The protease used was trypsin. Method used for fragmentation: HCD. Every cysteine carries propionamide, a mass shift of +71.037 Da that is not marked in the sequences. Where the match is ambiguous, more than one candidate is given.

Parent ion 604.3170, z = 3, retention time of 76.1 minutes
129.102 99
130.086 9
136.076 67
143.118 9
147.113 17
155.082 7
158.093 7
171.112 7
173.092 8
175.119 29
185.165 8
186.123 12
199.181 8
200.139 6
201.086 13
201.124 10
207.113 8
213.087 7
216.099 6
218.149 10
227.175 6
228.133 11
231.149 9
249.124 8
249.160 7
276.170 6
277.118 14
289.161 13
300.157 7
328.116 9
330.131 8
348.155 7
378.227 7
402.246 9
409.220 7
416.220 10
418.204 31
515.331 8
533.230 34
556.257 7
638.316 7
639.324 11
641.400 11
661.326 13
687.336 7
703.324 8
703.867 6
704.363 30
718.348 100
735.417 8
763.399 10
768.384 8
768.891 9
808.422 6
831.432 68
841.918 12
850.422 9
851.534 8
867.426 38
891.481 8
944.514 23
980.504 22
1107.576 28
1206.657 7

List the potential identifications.
KFEAEVYILGKDEGGR
Probability correct: 99%
Lower-ranked matches: -

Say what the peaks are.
[(136.08, "imm Y"), (143.12, "internal-LG-CO"), (158.09, "y1-NH3"), (171.11, "internal-LG"), (173.09, "internal-EA-CO"), (175.12, "y1"), (186.12, "internal-GK"), (199.18, "internal-IL-CO"), (201.09, "internal-EA"), (227.18, "internal-IL"), (249.12, "internal-FE-CO"), (276.17, "b2"), (277.12, "internal-FE"), (289.16, "y3"), (300.16, "internal-AEV"), (330.13, "internal-EAE"), (348.16, "internal-FEA"), (416.22, "y8^2+"), (418.20, "y4"), (533.23, "y5"), (661.33, "y6"), (687.34, "b6-NH3"), (703.87, "y13^2+"), (704.36, "b6"), (718.35, "y7"), (768.38, "y14^2+"), (768.89, "y14^2+ isotope"), (831.43, "y8"), (841.92, "y15^2+"), (867.43, "b7"), (944.51, "y9"), (980.50, "b8"), (1107.58, "y10"), (1206.66, "y11")]

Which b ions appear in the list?
b2, b6, b7 and b8.

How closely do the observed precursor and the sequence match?
Since the calculated m/z is 604.3160, the error works out to +1.7 ppm.

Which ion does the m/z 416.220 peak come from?
Assignment for m/z 416.220: y8^2+, i.e. the last 8 residues (LGKDEGGR), charge 2+.

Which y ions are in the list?
y1, y3, y4, y5, y6, y7, y8, y9, y10, y11, y13, y14 and y15.